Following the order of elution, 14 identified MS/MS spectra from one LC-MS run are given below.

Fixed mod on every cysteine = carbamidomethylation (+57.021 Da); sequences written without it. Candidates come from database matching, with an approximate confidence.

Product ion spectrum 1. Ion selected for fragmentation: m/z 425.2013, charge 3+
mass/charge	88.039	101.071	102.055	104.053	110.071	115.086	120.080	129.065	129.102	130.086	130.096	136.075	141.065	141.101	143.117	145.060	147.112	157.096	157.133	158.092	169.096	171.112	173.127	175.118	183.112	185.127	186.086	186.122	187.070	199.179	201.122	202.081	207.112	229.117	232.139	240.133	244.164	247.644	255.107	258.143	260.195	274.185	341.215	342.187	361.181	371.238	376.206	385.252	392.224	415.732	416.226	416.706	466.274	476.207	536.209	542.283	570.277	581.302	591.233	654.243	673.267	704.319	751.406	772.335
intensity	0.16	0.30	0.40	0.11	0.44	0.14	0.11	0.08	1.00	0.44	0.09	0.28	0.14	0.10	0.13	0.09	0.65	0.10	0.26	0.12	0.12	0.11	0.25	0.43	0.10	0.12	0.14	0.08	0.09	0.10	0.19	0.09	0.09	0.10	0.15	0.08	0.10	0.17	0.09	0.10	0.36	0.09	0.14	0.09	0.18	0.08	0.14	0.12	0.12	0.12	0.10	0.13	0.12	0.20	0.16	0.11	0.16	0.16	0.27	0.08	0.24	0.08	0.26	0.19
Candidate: ANRPMLDDEGR
Conf.: 99%
Molecular formula: C50H84N18O19S
Peaks accounted for: [(175.118, "y1"), (102.055, "immonium E"), (591.233, "y5"), (476.207, "y4"), (361.181, "y3"), (88.039, "immonium D"), (570.277, "b5"), (232.139, "y2"), (186.086, "b2"), (158.092, "a2"), (104.053, "immonium M"), (542.283, "a5"), (342.187, "b3"), (704.319, "y6")]

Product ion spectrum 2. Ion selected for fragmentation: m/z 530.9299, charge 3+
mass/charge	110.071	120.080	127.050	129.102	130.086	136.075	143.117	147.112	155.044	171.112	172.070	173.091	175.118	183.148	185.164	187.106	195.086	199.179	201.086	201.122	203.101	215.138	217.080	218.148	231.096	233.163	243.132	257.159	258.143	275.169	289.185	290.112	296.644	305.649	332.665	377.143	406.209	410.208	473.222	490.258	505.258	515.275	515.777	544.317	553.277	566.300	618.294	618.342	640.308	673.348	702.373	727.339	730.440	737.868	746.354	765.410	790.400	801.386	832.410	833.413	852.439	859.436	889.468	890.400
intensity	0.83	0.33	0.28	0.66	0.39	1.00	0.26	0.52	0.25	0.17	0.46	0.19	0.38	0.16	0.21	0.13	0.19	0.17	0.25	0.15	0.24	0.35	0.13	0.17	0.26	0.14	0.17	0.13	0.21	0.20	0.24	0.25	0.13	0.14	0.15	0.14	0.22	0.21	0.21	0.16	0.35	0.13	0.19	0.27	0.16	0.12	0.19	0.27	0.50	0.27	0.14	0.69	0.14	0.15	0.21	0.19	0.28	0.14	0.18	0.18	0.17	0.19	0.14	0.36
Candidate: HGATKDESFITDAAK
Conf.: 99%
Molecular formula: C68H107N19O25
Peaks accounted for: [(110.071, "immonium H"), (129.102, "y1-H2O"), (147.112, "y1"), (130.086, "y1-NH3"), (505.258, "y5"), (120.080, "immonium F"), (618.342, "y6"), (289.185, "y3"), (195.086, "b2"), (765.410, "y7"), (218.148, "y2"), (852.439, "y8"), (201.122, "y2-NH3"), (305.649, "b6++"), (296.644, "b6-H2O++")]
Another precursor seems to contribute: GNYSSFMQK, charge 2, m/z 531.24; its peaks: b2 172.070, y2 275.169, y3 406.209, y4 553.277, y5 640.308, y6 727.339, y7 890.400

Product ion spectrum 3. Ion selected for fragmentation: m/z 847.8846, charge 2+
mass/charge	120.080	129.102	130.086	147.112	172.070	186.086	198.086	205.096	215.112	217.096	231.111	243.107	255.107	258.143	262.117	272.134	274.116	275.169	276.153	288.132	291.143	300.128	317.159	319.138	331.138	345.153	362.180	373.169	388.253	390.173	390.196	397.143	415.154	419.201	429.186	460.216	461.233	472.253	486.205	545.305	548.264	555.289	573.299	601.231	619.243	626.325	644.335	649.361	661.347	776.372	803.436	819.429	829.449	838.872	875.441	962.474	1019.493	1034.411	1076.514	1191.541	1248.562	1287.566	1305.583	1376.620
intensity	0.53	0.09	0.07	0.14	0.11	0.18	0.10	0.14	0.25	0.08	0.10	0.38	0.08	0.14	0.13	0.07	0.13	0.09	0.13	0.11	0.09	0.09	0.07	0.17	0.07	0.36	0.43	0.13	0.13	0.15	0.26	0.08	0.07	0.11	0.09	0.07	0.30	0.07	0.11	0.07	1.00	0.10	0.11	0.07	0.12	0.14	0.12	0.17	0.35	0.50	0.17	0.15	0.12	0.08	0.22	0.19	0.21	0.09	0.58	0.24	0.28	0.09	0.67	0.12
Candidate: LGSMDDSEGSNAQKQK
Conf.: 90%
Molecular formula: C66H111N21O29S
Peaks accounted for: [(1076.514, "y10"), (1191.541, "y11"), (803.436, "y7"), (258.143, "b3"), (147.112, "y1"), (619.243, "b6"), (486.205, "b5-H2O"), (129.102, "y1-H2O"), (275.169, "y2"), (838.872, "parent-H2O++"), (601.231, "b6-H2O"), (130.086, "y1-NH3")]

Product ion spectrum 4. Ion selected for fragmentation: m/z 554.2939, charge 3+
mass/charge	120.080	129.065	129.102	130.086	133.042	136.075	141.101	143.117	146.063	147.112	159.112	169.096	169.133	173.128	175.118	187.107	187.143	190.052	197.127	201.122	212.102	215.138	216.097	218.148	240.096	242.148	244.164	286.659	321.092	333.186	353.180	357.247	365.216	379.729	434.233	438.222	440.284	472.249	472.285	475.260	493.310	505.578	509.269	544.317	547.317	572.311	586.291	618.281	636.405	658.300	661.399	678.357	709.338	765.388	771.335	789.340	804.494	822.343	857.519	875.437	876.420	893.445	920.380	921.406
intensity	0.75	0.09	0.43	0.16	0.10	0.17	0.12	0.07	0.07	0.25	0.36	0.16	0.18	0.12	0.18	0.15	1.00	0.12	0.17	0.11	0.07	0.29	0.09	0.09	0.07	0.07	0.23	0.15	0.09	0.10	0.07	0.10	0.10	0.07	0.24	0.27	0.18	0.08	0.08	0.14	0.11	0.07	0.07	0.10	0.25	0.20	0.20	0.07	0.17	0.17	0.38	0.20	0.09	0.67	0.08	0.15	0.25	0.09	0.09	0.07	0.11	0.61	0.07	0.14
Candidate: RVTDNFSNLQEPLK
Conf.: 90%
Molecular formula: C72H117N21O24
Peaks accounted for: [(120.080, "b2-NH3++"), (129.102, "y1-H2O"), (147.112, "y1"), (586.291, "b5"), (130.086, "y1-NH3"), (357.247, "y3"), (472.249, "b4")]

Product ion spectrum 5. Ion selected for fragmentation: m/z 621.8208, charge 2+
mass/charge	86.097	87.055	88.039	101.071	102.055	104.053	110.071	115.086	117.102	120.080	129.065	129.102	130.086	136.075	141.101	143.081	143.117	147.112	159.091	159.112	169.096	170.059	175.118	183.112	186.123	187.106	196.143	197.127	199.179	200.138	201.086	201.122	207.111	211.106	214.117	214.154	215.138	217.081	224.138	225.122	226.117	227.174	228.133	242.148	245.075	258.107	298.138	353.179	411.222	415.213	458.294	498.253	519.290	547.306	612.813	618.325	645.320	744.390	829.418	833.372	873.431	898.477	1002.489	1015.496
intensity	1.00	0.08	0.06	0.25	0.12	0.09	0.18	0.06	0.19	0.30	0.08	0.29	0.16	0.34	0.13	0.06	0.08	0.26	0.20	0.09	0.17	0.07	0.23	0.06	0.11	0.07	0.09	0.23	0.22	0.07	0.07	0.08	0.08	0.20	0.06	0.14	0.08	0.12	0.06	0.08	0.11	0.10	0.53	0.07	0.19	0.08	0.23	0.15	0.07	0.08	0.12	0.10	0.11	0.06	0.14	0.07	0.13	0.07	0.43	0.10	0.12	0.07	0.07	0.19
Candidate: QLQEVFSTYK
Conf.: 99%
Molecular formula: C57H87N13O18
Peaks accounted for: [(86.097, "immonium L/I"), (136.075, "immonium Y"), (120.080, "immonium F"), (129.102, "y1-H2O"), (147.112, "y1"), (101.071, "a1"), (130.086, "y1-NH3"), (353.179, "b3-NH3"), (214.154, "a2"), (612.813, "parent-H2O++"), (645.320, "y5"), (102.055, "immonium E"), (873.431, "y7"), (498.253, "y4"), (225.122, "b2-NH3"), (411.222, "y3"), (242.148, "b2"), (744.390, "y6"), (224.138, "b2-H2O")]

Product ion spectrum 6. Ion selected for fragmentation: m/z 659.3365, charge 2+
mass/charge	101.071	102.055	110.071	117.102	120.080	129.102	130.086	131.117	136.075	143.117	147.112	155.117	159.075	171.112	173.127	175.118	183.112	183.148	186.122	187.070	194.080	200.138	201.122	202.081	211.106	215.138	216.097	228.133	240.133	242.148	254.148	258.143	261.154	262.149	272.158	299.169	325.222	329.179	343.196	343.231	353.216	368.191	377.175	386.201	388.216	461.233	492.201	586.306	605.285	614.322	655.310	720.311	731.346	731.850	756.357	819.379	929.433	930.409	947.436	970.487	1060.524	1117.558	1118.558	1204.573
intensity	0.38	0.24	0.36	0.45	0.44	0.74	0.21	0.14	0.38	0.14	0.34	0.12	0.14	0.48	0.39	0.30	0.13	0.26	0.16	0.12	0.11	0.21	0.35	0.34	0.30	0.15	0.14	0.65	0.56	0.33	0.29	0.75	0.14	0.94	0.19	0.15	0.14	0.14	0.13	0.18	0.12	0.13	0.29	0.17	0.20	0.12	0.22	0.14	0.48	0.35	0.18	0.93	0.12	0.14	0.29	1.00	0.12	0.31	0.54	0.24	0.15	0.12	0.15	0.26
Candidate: IGSLQVDIDDSR
Conf.: 99%
Molecular formula: C54H92N16O22
Peaks accounted for: [(819.379, "y7"), (262.149, "y2"), (720.311, "y6"), (258.143, "b3"), (228.133, "int QV"), (240.133, "b3-H2O"), (947.436, "y8"), (171.112, "b2"), (605.285, "y5"), (173.127, "int SL-CO"), (101.071, "immonium Q"), (201.122, "int SL"), (242.148, "int LQ"), (930.409, "y8-NH3"), (175.118, "y1"), (377.175, "y3"), (1204.573, "y11"), (492.201, "y4"), (200.138, "int QV-CO"), (386.201, "int GSLQ"), (1060.524, "y9"), (143.117, "a2"), (329.179, "int SLQ"), (183.112, "int SL-H2O"), (353.216, "b4-H2O"), (929.433, "y8-H2O")]

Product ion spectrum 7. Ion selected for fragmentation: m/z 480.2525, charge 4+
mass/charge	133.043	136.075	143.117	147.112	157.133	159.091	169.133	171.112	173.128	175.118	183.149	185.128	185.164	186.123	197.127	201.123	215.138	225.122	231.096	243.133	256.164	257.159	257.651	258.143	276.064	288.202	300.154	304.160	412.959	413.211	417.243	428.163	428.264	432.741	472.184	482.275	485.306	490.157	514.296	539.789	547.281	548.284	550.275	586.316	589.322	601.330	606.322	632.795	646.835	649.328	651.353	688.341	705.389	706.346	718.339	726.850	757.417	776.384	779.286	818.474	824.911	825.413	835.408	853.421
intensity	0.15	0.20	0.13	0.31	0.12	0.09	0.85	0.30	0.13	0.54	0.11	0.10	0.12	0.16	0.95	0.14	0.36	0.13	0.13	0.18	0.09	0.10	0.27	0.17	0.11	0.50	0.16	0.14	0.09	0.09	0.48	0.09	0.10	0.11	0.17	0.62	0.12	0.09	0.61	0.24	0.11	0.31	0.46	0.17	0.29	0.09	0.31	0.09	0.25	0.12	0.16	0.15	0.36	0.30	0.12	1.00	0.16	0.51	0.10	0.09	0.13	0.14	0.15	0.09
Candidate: LGVPVCDVDVGRHPELR
Conf.: 99%
Molecular formula: C82H136N26O25S
Peaks accounted for: [(726.850, "y12++"), (197.127, "int VP"), (169.133, "int VP-CO"), (482.275, "y8++"), (514.296, "y4"), (175.118, "y1"), (776.384, "y13++"), (288.202, "y2"), (417.243, "y3"), (550.275, "y14+++"), (215.138, "int EL-CO"), (171.112, "b2"), (589.322, "y10++"), (257.651, "y4++"), (646.835, "y11++"), (539.789, "y9++"), (243.133, "int EL"), (472.184, "int PVCD"), (651.353, "y5"), (133.043, "immonium C(cam)"), (825.413, "y14++ M+1"), (225.122, "int EL-H2O"), (824.911, "y14++"), (143.117, "a2"), (718.339, "y12-NH3++"), (432.741, "y7++"), (276.064, "int CD"), (412.959, "y14++++"), (413.211, "y14++++ M+1"), (490.157, "int CDVD")]

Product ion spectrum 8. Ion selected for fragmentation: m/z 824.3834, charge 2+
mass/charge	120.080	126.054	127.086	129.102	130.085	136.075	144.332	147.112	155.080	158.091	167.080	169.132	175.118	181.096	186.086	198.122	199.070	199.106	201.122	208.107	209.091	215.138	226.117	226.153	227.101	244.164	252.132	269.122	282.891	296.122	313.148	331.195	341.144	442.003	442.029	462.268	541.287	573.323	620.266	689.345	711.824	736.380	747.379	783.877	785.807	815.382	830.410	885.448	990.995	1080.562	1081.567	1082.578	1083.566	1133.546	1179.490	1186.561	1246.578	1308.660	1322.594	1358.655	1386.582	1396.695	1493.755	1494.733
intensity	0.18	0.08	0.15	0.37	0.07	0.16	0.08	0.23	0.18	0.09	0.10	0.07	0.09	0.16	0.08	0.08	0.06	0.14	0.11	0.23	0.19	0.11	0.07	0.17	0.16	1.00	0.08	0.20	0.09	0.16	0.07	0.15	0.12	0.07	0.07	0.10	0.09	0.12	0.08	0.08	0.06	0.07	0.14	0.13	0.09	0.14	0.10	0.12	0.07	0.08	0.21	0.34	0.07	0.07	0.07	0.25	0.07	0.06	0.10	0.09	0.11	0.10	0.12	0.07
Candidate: QPPENAM[+15.9949]QYLTDPK
Conf.: 90%
Molecular formula: C71H110N18O25S
Peaks accounted for: [(244.164, "y2"), (129.102, "y1-H2O"), (147.112, "y1"), (208.107, "b2-H2O"), (209.091, "b2-NH3"), (226.153, "y2-H2O"), (136.075, "immonium Y"), (815.382, "parent-H2O++"), (341.144, "int PEN"), (573.323, "y5"), (1386.582, "b12-H2O"), (1358.655, "y12-CH4SO"), (198.122, "a2"), (620.266, "b6-NH3"), (130.085, "y1-NH3"), (226.117, "b2"), (736.380, "y6"), (711.824, "y12++")]

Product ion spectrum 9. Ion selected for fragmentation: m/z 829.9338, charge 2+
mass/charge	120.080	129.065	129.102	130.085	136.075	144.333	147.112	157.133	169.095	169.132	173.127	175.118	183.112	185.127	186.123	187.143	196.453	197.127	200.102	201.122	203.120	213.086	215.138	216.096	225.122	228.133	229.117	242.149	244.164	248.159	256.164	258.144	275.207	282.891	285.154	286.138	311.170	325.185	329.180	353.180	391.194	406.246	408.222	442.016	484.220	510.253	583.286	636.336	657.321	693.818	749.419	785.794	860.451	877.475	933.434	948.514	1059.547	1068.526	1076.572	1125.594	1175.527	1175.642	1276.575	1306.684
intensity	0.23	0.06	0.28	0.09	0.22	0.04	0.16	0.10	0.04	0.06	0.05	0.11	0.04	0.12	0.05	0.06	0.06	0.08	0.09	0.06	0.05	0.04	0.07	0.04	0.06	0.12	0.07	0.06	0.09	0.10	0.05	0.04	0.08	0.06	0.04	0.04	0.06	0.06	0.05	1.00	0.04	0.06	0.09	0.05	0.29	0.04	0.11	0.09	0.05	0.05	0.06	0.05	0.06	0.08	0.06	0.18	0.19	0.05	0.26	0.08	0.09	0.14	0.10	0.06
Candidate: [-17.0265]-QLQMVQAQLTEMKK
Conf.: 99%
Molecular formula: C71H123N19O22S2
Peaks accounted for: [(353.180, "b3"), (484.220, "b4"), (129.102, "y1-H2O"), (1076.572, "y9"), (1059.547, "y9-NH3"), (948.514, "y8"), (147.112, "y1"), (1175.642, "y10"), (228.133, "int VQ"), (583.286, "b5"), (130.085, "y1-NH3"), (636.336, "y5"), (200.102, "int QA"), (877.475, "y7"), (275.207, "y2"), (197.127, "a2"), (215.138, "int LT"), (242.149, "int LQ"), (749.419, "y6"), (860.451, "y7-NH3"), (325.185, "a3"), (225.122, "b2"), (1306.684, "y11"), (187.143, "int LT-CO"), (406.246, "y3")]

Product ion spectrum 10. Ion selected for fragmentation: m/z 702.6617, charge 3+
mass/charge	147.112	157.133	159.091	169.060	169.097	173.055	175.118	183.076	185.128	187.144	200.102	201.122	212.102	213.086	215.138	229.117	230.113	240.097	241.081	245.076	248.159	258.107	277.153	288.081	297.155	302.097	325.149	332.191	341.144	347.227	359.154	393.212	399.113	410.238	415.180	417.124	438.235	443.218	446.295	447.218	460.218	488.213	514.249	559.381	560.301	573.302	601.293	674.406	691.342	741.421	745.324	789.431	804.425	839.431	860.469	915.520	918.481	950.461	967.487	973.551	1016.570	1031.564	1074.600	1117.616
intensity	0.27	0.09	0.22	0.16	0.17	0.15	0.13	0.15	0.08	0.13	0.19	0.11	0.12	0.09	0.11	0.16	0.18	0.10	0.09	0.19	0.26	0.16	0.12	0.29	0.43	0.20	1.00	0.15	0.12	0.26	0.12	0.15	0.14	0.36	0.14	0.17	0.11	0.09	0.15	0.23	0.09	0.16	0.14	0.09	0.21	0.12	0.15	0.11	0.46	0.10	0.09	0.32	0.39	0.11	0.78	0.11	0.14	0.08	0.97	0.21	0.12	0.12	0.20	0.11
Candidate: [+42.0106]-SGDDETQEQTIADDLVVTK
Conf.: 99%
Molecular formula: C86H140N22O39
Peaks accounted for: [(860.469, "y8"), (789.431, "y7"), (288.081, "int GDD"), (147.112, "y1"), (347.227, "y3"), (248.159, "y2"), (973.551, "y9"), (1074.600, "y10"), (302.097, "b3"), (417.124, "b4"), (169.060, "b2-H2O"), (446.295, "y4"), (399.113, "b4-H2O"), (415.180, "int IADD"), (359.154, "int ETQ"), (341.144, "int ETQ-H2O"), (674.406, "y6"), (215.138, "y4-NH3++"), (559.381, "y5")]

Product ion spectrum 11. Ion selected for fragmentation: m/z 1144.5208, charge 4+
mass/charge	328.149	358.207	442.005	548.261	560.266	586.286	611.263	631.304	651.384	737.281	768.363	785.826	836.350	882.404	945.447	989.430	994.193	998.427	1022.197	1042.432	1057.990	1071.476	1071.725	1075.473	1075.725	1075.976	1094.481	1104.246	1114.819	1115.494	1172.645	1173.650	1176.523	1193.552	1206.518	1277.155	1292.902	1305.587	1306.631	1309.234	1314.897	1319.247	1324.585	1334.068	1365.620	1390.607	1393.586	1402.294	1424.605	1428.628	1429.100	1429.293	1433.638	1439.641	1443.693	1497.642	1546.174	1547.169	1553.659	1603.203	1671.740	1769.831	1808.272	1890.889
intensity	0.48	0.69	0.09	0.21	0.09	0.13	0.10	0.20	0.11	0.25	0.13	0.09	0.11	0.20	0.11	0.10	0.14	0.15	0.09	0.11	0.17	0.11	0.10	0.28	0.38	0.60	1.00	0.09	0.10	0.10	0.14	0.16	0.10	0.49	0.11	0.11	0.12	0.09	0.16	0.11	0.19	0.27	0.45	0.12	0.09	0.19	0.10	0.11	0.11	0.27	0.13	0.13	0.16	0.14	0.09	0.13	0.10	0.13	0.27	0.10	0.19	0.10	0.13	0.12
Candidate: YLPTEPGEYAIHVTCDEEDIEHSPFMAHIVPDNHASDPNK
Conf.: 90%
Molecular formula: C200H292N52O68S2
Peaks accounted for: [(1094.481, "y10"), (358.207, "y3"), (1075.976, "y38++++ M+2"), (1193.552, "y11"), (328.149, "int PTE"), (1324.585, "y35+++"), (1075.725, "y38++++ M+1"), (1075.473, "y38++++"), (882.404, "y8"), (631.304, "y6"), (1433.638, "y38+++"), (1306.631, "y12"), (768.363, "y7"), (586.286, "b5-H2O"), (945.447, "y17++"), (611.263, "int PTEPGE"), (1176.523, "y11-NH3"), (560.266, "y5"), (1443.693, "y13")]

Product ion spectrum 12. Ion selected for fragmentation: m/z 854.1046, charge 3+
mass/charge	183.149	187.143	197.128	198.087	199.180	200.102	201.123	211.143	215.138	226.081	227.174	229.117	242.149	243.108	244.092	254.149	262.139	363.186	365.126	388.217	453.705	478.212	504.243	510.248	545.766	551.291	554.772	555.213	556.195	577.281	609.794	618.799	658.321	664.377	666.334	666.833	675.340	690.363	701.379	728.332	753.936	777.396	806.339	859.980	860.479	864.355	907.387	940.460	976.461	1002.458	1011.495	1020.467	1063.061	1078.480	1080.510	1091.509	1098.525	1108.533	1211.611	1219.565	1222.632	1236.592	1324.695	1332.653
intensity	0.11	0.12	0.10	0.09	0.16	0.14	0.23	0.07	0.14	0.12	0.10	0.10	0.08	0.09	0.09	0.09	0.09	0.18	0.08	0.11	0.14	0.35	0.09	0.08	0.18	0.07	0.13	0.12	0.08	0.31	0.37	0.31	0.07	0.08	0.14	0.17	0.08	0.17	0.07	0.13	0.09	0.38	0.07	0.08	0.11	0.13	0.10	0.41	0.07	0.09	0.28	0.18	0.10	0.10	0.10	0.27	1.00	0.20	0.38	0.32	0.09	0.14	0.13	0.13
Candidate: QNTNDIHTLAQLISAYSLVDTDK
Conf.: 99%
Molecular formula: C110H178N30O40
Peaks accounted for: [(1098.525, "y10"), (940.460, "y8"), (1211.611, "y11"), (777.396, "y7"), (609.794, "b11-H2O++"), (478.212, "y4"), (1219.565, "b11-NH3"), (618.799, "b11++"), (577.281, "y5"), (1011.495, "y9"), (1091.509, "b10-NH3"), (201.123, "int IS"), (1108.533, "b10"), (363.186, "y3"), (545.766, "b10-H2O++"), (1020.467, "b9-NH3"), (690.363, "y6"), (666.833, "b12-NH3++"), (199.180, "int LI-CO"), (453.705, "b8-H2O++"), (200.102, "int AQ"), (1236.592, "b11"), (215.138, "int TL"), (666.334, "b12-H2O++"), (554.772, "b10++"), (1324.695, "y12"), (1332.653, "b12-NH3"), (226.081, "b2-NH3"), (187.143, "int TL-CO"), (555.213, "b5-H2O"), (1080.510, "y10-H2O"), (227.174, "int LI"), (197.128, "int TL-H2O"), (907.387, "b8-NH3"), (229.117, "int DI"), (262.139, "y2"), (243.108, "b2"), (510.248, "b9-H2O++"), (675.340, "b12++"), (242.149, "int QL"), (556.195, "b5-NH3"), (806.339, "b7-NH3")]

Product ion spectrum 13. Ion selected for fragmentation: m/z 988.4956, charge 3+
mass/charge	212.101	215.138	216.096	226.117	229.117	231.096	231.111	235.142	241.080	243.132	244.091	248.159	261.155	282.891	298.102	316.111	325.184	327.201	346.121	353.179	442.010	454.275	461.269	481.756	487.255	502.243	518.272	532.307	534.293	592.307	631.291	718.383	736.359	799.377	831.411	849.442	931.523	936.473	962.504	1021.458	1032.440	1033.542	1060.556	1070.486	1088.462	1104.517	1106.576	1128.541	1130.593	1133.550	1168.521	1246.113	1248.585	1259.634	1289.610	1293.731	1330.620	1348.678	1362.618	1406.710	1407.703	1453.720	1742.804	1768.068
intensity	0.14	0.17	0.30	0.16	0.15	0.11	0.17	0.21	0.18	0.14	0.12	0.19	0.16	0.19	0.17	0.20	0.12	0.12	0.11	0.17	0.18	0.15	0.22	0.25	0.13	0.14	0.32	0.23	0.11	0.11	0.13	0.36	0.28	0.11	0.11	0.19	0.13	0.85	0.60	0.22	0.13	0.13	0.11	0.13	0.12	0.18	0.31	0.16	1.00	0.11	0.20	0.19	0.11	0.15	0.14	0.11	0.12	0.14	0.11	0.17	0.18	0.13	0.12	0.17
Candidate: YVASLLGGAVTEVEEGEEPAPFWASLGGK
Conf.: 90%
Molecular formula: C135H203N31O44
Peaks accounted for: [(1130.593, "y11"), (962.504, "y9"), (718.383, "y7"), (481.756, "y9++"), (532.307, "y6"), (461.269, "y5"), (235.142, "a2"), (316.111, "int EEG"), (298.102, "int EEG-H2O"), (261.155, "y3"), (1259.634, "y12"), (502.243, "int APFW"), (931.523, "b10"), (1033.542, "y10"), (534.293, "b5")]

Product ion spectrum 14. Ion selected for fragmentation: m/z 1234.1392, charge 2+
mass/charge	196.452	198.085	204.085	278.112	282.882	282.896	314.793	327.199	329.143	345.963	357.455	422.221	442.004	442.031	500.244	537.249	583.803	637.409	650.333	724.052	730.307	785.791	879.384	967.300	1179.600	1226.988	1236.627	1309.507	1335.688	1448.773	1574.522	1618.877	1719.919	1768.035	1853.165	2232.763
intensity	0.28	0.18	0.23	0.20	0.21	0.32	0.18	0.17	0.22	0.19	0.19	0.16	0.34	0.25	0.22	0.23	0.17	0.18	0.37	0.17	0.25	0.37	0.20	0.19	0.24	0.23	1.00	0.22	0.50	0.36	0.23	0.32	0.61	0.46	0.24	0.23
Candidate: GYGEGGGGLTGLLVGTLDTVLDSTSK
Conf.: 90%
Molecular formula: C106H175N27O40
Peaks accounted for: [(1236.627, "y12"), (1719.919, "y17"), (1335.688, "y13"), (650.333, "y6"), (1448.773, "y14"), (1618.877, "y16"), (730.307, "b9-H2O"), (1179.600, "y11"), (537.249, "y5"), (278.112, "b3"), (422.221, "y4")]

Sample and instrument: Sample from Sparus aurata. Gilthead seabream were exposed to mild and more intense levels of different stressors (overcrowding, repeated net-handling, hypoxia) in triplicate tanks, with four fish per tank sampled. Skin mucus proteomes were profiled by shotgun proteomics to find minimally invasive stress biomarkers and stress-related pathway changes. Experimental condition: material: skin mucus; treatment: hypoxia. Enzyme used for proteolysis: trypsin. The experiment used Q Exactive as its mass spectrometer.